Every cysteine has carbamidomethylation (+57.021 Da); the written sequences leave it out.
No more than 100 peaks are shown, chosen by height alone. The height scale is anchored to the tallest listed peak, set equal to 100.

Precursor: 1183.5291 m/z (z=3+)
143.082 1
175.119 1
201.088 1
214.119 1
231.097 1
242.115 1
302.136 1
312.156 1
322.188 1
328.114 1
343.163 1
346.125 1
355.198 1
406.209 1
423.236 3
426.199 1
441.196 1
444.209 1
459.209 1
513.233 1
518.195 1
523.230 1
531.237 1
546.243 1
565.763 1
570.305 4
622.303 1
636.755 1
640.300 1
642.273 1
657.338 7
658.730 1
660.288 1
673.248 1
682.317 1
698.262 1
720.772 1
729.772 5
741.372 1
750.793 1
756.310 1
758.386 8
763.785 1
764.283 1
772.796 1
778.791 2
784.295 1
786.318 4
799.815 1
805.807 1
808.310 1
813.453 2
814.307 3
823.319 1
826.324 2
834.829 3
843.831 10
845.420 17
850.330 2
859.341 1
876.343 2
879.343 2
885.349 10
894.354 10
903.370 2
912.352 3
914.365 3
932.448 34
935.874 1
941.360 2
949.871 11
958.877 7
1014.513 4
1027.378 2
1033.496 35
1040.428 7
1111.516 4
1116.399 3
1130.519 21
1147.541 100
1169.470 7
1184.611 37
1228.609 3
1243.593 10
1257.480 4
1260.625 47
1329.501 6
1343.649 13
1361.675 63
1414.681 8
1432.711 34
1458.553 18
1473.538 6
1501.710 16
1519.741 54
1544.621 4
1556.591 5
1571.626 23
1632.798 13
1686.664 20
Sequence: AAAETSENEHECELDTELSATLNTSSTSFTFR
ID confidence: 0.99
Bond coverage: 29 of 31 | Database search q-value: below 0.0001 | Protein match: SAG-related sequence protein SRS48Q (TGRH88_038580, A0A7J6JXL1) | Position in protein: 192-223 | Measured neutral mass: 3547.565 Da
Peak labels: 143.082 b2 | 175.119 y1 | 201.088 int. AE | 214.119 b3 | 231.097 int. ET | 302.136 int. AET | 322.188 y2 | 328.114 int. DTE-H2O | 343.163 b4 | 346.125 int. DTE | 406.209 y3-NH3 | 423.236 y3 | 426.199 b5-H2O | 444.209 b5 | 459.209 int. ELDT | 513.233 b6-H2O | 518.195 int. CELD | 531.237 b6 | 565.763 y10-NH3(2+) | 570.305 y4 | 622.303 y11-NH3(2+) | 642.273 b7-H2O | 657.338 y5 | 660.288 b7 | 720.772 b13-H2O(2+) | 729.772 b13(2+) | 756.310 b8-H2O | 758.386 y6 | 786.318 b14(2+) | 834.829 b15-H2O(2+) | 843.831 b15(2+) | 845.420 y7 | 894.354 b16(2+) | 903.370 b9 | 932.448 y8 | 949.871 b17-H2O(2+) | 958.877 b17(2+) | 1033.496 y9 | 1040.428 b10 | 1130.519 y10-NH3 | 1147.541 y10 | 1169.470 b11 | 1243.593 y11-NH3 | 1260.625 y11 | 1329.501 b12 | 1343.649 y12-H2O | 1361.675 y12 | 1432.711 y13 | 1458.553 b13 | 1519.741 y14 | 1571.626 b14 | 1686.664 b15

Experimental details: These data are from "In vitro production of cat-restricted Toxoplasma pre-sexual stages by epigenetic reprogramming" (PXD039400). The study's record names Homo sapiens and Toxoplasma gondii RH. Sample conditions: strain: RH AP2XII-1 mAID / AP2XI-2 mAID; material: infected human foreskin fibroblast cells; genotype: AP2XII-1 and AP2XI-2 conditional double knockdown (auxin-inducible degron); treatment: indole-3-acetic acid (AP2 depletion); time: 48 h; medium: DMEM with 10% fetal bovine serum. The enzyme used for digestion was trypsin. Data acquired on Q Exactive HF.